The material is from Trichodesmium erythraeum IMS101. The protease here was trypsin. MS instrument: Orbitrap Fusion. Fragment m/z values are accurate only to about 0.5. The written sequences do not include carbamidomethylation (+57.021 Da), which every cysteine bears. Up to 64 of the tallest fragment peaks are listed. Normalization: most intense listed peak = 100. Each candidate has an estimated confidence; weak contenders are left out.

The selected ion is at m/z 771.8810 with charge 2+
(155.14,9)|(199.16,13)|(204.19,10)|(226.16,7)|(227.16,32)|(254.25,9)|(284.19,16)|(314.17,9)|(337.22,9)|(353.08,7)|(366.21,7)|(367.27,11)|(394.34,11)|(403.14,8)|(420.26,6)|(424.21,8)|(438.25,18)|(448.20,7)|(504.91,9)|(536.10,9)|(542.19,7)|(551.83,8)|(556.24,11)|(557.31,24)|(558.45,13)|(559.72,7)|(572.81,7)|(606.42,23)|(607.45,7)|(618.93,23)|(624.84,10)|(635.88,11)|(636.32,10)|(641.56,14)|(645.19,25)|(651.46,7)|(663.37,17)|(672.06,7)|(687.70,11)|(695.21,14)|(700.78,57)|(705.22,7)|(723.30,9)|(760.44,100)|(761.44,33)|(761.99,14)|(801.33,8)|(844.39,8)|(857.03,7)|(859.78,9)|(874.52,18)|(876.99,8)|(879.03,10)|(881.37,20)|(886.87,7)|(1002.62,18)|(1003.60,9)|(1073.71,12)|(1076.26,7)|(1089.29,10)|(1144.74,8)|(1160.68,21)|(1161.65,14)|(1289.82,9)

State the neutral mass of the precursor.
Using (m/z − 1.00728) × 2, the mass is 1541.747 Da.

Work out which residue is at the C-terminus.
Lysine, K.

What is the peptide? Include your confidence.
VGPESAGANPGPAAYGK [0.99]

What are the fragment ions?
760.44 y8, 761.44 y8+i, 606.42 y6, 1160.68 y13, 874.52 y9, 1002.62 y11, 438.25 y4, 663.37 y7, 1161.65 y13+i, 1073.71 y12, 367.27 y3, 204.19 y2, 1003.60 y11+i, 254.25 b3, 1289.82 y14, 651.46 b8-H2O, 226.16 a3, 607.45 y6+i, 366.21 b4-NH3, 420.26 y4-H2O

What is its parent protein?
5-oxoprolinase (ATP-hydrolyzing) (Tery_1019, Q117C9), residues 375 to 391.

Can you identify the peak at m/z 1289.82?
The ion observed at m/z 1289.82 is y14. It represents the last 14 residues (ESAGANPGPAAYGK), charge 1+.

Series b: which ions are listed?
b3.

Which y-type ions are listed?
y2, y3, y4, y6, y7, y8, y9, y11, y12, y13 and y14.